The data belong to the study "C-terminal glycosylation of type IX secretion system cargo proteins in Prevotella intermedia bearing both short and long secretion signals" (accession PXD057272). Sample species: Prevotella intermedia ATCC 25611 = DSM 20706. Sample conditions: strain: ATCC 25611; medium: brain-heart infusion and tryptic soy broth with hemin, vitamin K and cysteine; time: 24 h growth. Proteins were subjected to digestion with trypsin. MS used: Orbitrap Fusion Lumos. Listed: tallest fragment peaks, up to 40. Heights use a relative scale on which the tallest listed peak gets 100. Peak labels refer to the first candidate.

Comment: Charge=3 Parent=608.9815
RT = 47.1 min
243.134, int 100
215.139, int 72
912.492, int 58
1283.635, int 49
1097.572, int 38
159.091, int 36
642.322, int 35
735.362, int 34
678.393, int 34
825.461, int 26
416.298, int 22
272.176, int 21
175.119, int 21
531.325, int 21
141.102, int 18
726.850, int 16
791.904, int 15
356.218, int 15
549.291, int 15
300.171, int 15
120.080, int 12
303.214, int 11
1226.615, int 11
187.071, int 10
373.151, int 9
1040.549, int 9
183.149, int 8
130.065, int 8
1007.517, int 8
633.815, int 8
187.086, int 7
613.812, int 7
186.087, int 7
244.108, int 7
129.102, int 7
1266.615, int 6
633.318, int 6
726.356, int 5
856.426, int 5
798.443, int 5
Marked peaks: [(243.134, "b2+"), (215.139, "a2+"), (912.492, "y7+"), (1283.635, "y11+"), (1097.572, "y9+"), (159.091, "imm(W)"), (642.322, "y11++"), (735.362, "y12++"), (678.393, "y5+"), (825.461, "y6+"), (416.298, "y3+"), (272.176, "internal LW-CO"), (175.119, "y1+"), (531.325, "y4+"), (726.850, "y12-NH3++"), (791.904, "y13++"), (356.218, "b3+"), (549.291, "y9++"), (300.171, "internal LW"), (120.080, "imm(F)"), (303.214, "y2+"), (1226.615, "y10+"), (187.071, "internal GE"), (373.151, "internal WGE"), (1040.549, "y8+"), (633.815, "y11-H2O++ 13C"), (613.812, "y10++"), (186.087, "internal GQ"), (244.108, "internal WG"), (1266.615, "y11-NH3+"), (633.318, "y11-H2O++"), (726.356, "y12-H2O++"), (856.426, "y14++")]
Rank 1: IELWGEGQSFFDIKR
Estimated confidence: high
Lower-ranked matches: none in contention
Elemental formula: C85H125N21O24
Precursor mass error: +1.1 ppm
Intensity explained: 93%
Cleavages seen: 14 of 14
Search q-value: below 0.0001
Order not fixed by the main ion series: none